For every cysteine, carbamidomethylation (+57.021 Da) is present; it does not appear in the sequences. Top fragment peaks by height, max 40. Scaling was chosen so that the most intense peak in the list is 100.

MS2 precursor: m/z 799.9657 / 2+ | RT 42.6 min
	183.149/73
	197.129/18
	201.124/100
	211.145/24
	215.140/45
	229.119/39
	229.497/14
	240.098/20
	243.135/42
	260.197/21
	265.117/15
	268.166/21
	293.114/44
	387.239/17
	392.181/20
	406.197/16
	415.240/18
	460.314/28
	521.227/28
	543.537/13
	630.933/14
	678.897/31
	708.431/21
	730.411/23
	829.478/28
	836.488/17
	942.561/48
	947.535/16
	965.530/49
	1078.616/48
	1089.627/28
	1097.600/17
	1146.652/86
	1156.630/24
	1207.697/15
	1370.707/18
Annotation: y2 +IK = 260.197 | y6 = 730.411 | y7 +V = 829.478 | y7++ = 415.240 | y8 +I = 942.561 | y9 +F = 1089.627 | y10 +G = 1146.652 | y12++ +PL = 678.897 | b2 +LE = 243.135 | b10 = 1097.600 | a2 = 215.140 | internal-PLG = 268.166
ID: LEPLGFIVNNELIK
Probability: 99%
Backbone bonds with an ion: 8 of 13; Measured neutral mass: 1597.917 Da; Order taken from the database: L1-E2, P3-L4, E11-L12, I13-K14
Probable second peptide in the scan: DIYELEQFTSIIK (2+, m/z 799.92): b2 = 229.119 | b3 = 392.181 | y4 = 460.314 | b4 = 521.227 | y6 = 708.431 | y7 = 836.488 | y8 = 965.530 | y9 = 1078.616

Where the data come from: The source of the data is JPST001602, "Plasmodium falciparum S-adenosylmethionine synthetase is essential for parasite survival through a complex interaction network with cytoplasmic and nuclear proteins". Recorded for this sample: organism: Plasmodium falciparum; strain: NF54; extract: streptavidin pull-down of biotinylated proteins; method: nanoLC-MS/MS Orbitrap Exploris 480 DDA positive mode. Protease: trypsin. Precursors were fragmented using HCD.